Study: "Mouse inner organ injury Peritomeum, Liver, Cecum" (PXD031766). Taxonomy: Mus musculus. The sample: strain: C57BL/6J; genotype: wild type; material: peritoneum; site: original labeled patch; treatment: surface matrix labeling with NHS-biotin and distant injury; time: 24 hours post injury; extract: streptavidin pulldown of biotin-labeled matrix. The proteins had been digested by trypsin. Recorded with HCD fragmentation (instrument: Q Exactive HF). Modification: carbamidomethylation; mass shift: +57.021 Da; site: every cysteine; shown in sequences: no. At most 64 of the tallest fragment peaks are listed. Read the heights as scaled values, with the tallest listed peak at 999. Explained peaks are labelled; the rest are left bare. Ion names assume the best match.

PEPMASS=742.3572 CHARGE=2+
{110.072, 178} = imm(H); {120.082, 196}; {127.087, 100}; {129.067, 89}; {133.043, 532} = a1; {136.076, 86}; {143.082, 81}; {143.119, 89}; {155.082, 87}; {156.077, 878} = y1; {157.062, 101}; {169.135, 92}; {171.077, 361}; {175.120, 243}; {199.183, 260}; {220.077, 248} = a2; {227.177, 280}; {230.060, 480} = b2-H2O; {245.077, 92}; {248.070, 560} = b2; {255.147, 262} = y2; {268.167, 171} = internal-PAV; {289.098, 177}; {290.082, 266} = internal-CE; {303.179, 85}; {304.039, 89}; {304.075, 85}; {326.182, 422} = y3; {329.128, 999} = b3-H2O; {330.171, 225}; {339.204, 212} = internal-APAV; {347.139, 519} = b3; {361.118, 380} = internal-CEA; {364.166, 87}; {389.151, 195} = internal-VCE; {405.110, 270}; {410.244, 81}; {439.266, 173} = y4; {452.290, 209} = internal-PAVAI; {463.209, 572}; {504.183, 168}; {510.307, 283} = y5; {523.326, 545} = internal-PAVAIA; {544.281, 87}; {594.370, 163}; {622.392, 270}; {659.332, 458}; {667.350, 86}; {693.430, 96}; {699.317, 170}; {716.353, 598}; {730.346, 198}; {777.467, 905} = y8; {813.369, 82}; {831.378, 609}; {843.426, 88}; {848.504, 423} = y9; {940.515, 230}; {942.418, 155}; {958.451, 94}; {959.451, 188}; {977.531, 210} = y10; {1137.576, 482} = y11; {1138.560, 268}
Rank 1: CSVCEAPAVAIAVH - confident
Mods: only the fixed ones | Chemical formula: C62H102N18O20S2 | Theoretical neutral mass: 1482.6959 Da | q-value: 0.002 | Taxon: Mus musculus | Cleavage: one end was not made by the enzyme | Order not fixed by the main ion series: C1-S2, P7-V9